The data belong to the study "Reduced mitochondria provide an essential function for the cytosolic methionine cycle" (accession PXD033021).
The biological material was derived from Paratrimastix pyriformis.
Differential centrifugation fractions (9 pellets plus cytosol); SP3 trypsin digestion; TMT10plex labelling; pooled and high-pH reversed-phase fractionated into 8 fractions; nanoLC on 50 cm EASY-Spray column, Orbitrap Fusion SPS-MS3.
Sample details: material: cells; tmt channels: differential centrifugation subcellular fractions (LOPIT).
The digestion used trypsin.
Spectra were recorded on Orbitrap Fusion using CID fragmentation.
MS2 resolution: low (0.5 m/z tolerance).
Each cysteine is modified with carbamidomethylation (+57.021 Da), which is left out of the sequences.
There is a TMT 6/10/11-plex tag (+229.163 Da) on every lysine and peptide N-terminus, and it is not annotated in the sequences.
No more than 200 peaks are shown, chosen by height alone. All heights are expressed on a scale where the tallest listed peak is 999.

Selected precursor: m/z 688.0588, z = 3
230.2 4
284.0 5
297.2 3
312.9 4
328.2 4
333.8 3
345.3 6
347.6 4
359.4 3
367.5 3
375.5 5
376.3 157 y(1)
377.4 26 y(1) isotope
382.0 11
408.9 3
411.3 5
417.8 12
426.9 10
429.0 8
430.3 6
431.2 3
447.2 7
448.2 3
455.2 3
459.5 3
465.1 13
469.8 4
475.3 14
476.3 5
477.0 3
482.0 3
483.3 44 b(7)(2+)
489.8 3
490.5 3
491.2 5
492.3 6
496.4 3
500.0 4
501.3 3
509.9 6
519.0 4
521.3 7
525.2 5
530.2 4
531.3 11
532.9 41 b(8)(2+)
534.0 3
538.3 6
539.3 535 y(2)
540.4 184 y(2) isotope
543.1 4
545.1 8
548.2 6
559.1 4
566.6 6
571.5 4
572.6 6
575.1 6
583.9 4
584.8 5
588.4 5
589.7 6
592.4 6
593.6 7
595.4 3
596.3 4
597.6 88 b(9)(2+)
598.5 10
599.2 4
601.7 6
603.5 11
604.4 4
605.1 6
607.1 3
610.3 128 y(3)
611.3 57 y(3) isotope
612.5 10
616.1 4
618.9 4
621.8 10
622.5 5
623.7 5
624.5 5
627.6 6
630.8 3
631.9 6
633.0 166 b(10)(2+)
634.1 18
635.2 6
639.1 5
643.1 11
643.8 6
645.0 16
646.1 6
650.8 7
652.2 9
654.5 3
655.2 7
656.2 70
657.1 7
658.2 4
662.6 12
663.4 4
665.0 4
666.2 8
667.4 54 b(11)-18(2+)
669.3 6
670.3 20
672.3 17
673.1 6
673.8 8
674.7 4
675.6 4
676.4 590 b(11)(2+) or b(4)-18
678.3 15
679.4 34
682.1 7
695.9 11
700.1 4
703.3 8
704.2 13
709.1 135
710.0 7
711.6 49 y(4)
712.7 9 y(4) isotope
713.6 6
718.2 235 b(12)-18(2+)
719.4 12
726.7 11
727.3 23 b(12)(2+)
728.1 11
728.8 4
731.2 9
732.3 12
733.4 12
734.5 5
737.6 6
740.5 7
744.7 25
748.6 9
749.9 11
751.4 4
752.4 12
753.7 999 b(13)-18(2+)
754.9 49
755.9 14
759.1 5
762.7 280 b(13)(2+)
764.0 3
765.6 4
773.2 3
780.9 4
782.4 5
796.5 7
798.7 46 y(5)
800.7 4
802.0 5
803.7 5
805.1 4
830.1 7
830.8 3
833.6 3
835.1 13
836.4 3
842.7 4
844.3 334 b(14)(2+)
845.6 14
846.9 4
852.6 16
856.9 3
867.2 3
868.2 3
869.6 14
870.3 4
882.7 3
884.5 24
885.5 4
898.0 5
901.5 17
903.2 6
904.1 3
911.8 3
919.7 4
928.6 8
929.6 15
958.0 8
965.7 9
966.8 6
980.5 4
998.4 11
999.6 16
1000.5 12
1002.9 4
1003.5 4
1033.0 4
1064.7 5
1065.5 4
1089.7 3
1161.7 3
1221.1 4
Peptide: HEVVSALVEASTAYK (prob. 99%)
Modifications: only the fixed ones; Theoretical neutral mass: 2061.1512 Da; Error: +1.6 ppm; Share of listed intensity explained: 73%; Cleavages seen: 8 of 14; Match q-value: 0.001